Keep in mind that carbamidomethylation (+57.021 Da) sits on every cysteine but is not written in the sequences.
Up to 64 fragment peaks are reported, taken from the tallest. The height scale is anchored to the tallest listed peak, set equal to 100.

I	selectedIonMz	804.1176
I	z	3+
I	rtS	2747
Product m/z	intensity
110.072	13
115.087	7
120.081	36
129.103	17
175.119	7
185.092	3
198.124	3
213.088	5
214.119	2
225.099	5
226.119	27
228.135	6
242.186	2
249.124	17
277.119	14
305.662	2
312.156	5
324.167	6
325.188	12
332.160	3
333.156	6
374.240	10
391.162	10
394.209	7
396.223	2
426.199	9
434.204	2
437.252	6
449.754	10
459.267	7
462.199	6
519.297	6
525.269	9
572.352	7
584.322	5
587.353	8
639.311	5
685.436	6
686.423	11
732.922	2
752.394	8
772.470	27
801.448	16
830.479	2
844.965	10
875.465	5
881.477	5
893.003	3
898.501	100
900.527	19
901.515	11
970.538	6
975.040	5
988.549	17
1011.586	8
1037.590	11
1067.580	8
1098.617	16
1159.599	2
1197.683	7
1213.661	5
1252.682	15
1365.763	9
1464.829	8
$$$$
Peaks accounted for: 374.240 [y3 +NLK] | 587.353 [y5 +NV] | 686.423 [y6 +V] | 801.448 [y7 +D] | 898.501 [y8 +P] | 449.754 [y8++] | 1011.586 [y9 +I] | 1098.617 [y10 +S] | 1197.683 [y11 +V] | 242.186 [b2 +IK] | 830.479 [b8] | 988.549 [b10 +SA] | 1213.661 [b12 +PQ] | 129.103 [y1-H2O] | 881.477 [y8-NH3] | 970.538 [b10-H2O] | 185.092 [int(PS)] | 198.124 [int(PQ-CO)] | 213.088 [int(PD)] | 214.119 [int(VN)] | 226.119 [int(PQ)] | 228.135 [int(QV)] | 312.156 [int(PDV)] | 325.188 [int(PQV)] | 332.160 [int(PSF)] | 396.223 [int(APQV)] | 426.199 [int(PDVN)] | 525.269 [int(PDVNV)] | 639.311 [int(PDVNVN)] | 120.081 [Imm-F]
Hits:
1) IKAPSFSVSAPQVSIPDVNVNLK, 0.98
Modifications: none | Matched intensity: 57% | Cleavages seen: 11 of 22 | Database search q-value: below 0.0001 | Source protein: AHNAK nucleoprotein (Ahnak, E9Q616) | Neutral mass: 2409.331 Da | Residues the ladder does not order: I1-K2, A3-V8, S9-A10, P11-Q12, N19-V20, N21-K23

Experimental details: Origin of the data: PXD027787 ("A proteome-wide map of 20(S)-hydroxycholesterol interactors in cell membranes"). The sample comes from Mus musculus. Recorded for this sample: strain: NIH3T3; material: cell lysate; extract: biotinylated 20(S)-hydroxycholesterol probe pulldown. Enzyme: trypsin. Precursors were fragmented using HCD.